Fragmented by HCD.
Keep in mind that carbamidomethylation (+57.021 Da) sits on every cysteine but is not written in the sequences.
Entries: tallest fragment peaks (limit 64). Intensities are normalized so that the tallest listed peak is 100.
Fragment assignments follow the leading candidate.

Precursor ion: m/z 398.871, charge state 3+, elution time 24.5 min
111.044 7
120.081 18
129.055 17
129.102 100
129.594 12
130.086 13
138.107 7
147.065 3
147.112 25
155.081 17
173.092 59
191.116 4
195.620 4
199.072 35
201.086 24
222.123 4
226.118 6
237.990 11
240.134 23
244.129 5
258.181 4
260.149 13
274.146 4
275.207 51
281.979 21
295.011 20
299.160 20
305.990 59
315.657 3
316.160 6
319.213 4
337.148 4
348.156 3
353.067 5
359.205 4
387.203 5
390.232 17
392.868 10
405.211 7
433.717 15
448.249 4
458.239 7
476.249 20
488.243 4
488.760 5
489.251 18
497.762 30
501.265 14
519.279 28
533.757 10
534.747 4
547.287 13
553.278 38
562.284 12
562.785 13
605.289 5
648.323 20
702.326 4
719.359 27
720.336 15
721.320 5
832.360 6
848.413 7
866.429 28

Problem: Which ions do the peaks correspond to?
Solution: y1-H2O (129.102); a2 (173.092); y2 (275.207); y9-H2O(2+) (553.278); y8(2+) (497.762); y7 (866.429); y4 (519.279); y6 (719.359); y1 (147.112); b2 (201.086); y5 (648.323); b4 (476.249); y8-NH3(2+) (489.251); immonium F (120.081); y3 (390.232); y7(2+) (433.717); y4-H2O (501.265); b5 (547.287); y1-NH3 (130.086); y9(2+) 13C (562.785); y9(2+) (562.284); y2-NH3(2+) (129.594); precursor-H2O(3+) (392.868); y2(2+) (138.107); y7-H2O (848.413); b4-H2O (458.239); EKF internal (405.211); y8-H2O(2+) (488.760); EKF-H2O internal (387.203); DK internal (244.129); y3(2+) (195.620); b5(2+) (274.146); y6-NH3 (702.326); y2-NH3 (258.181); y5-H2O(2+) (315.657); FAE internal (348.156)

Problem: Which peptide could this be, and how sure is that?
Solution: AEKFAEEDKK
Probability: 99%

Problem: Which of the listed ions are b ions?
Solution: b2, b4 and b5.

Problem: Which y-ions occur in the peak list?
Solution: y1, y2, y3, y4, y5, y6, y7, y8 and y9.